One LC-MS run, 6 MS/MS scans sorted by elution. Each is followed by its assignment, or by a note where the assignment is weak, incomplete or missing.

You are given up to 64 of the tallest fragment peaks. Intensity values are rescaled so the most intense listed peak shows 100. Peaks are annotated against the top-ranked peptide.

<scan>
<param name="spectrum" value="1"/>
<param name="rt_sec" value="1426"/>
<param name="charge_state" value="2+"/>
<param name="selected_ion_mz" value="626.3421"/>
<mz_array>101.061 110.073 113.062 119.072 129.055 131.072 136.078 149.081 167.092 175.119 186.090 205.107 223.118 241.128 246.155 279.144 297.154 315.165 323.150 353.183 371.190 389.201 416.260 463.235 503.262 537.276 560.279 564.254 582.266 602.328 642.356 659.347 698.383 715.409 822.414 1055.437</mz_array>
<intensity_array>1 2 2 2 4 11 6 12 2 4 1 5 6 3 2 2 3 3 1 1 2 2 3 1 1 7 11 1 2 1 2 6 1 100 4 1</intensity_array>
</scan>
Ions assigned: none made
Proposed sequence: unassigned

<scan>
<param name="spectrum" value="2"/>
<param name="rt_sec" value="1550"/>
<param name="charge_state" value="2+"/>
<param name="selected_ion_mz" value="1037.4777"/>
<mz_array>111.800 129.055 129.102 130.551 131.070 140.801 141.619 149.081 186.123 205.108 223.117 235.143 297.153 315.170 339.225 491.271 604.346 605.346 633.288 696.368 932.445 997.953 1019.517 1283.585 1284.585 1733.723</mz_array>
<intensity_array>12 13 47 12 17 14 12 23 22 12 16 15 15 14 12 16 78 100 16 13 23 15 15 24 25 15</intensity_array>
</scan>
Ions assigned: none made
Proposed sequence: no reliable match

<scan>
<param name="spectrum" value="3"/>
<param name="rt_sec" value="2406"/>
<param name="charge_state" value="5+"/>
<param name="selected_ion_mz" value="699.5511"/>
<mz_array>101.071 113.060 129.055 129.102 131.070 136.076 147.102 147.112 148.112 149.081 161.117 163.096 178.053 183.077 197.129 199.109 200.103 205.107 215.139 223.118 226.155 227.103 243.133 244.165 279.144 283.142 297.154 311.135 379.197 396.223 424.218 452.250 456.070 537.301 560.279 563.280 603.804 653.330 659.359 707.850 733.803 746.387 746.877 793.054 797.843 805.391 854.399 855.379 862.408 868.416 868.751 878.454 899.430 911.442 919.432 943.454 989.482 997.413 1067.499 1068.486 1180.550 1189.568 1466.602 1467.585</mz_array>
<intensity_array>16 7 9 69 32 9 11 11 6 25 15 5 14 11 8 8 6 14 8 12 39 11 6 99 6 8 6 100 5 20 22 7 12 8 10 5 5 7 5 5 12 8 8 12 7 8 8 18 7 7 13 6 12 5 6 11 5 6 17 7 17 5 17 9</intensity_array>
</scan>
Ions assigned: 101.07 imm Q; 129.10 y_1-H2O; 147.11 y_1; 183.08 b_2; 226.16 y_2-H2O; 244.17 y_2; 283.14 a_3; 311.14 b_3; 396.22 a_4; 424.22 b_4; 452.25 int(EPKP); 537.30 b_5; 793.05 y_21+++; 797.84 y_14-H2O++; 855.38 y_15++; 868.42 y_23+++; 868.75 y_23+++ 13C; 919.43 y_16++; 943.45 y_25+++; 1180.55 y_21-NH3++
Proposed sequence: (pyro)-QAQILEPKPEPSLEIKPEQDGMEHVGRDDPK
Estimated probability: 90%
Lower-ranked matches: -

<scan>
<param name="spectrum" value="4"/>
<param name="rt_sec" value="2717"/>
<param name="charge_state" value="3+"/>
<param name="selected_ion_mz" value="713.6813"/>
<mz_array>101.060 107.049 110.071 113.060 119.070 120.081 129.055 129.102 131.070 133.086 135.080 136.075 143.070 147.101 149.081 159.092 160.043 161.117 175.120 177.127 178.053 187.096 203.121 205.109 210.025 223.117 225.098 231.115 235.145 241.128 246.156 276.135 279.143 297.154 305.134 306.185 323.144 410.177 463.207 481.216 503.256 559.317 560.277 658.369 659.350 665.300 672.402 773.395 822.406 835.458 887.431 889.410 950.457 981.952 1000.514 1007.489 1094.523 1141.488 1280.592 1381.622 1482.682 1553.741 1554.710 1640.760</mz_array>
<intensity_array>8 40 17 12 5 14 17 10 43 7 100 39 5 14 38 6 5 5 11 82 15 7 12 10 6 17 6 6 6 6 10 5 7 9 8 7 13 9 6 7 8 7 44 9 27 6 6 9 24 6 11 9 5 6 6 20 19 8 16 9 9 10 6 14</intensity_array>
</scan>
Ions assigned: none made
Proposed sequence: unidentified

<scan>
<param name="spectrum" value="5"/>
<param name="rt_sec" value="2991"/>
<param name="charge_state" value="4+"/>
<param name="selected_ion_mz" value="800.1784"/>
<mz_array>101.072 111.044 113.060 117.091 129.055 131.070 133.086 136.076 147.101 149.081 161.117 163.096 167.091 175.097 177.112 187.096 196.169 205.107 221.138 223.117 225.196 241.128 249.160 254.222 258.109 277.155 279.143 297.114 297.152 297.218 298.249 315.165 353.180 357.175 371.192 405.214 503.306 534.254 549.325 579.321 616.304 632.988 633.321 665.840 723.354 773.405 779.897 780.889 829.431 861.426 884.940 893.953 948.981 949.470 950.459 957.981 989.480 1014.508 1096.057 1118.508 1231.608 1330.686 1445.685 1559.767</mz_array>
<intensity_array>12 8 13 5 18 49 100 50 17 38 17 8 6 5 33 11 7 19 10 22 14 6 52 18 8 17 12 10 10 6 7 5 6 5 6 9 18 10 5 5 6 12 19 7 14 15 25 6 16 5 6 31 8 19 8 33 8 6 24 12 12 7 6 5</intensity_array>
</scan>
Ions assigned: none made
Proposed sequence: unidentified

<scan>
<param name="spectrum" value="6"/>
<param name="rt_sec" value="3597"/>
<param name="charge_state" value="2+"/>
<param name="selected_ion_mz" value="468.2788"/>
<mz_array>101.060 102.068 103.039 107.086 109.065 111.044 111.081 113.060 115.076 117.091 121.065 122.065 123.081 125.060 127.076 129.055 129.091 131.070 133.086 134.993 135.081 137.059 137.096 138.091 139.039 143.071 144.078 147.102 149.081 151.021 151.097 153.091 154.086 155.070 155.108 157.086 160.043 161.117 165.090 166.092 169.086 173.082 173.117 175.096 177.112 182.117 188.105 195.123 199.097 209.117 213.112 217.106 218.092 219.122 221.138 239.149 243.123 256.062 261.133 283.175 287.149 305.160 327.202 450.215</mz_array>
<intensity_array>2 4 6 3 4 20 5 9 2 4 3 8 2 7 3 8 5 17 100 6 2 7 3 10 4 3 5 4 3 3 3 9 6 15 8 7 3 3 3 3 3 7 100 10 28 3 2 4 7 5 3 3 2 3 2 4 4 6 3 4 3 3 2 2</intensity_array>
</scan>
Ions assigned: none made
Proposed sequence: not identified

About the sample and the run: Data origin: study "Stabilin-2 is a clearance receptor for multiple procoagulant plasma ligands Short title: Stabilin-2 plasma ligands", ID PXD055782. Biological source: Homo sapiens. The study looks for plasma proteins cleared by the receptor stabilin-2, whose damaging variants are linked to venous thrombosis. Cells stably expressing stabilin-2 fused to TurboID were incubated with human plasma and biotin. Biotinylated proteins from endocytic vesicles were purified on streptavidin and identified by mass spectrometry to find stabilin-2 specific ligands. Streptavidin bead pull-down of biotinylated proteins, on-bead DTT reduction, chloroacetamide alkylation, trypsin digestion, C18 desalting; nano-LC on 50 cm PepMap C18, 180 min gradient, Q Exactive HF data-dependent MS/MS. The sample: material: cultured cells incubated with human plasma; treatment: human plasma and biotin (TurboID proximity labeling); extract: streptavidin pull-down of biotinylated proteins. Digested with trypsin. Precursor fragmentation: HCD.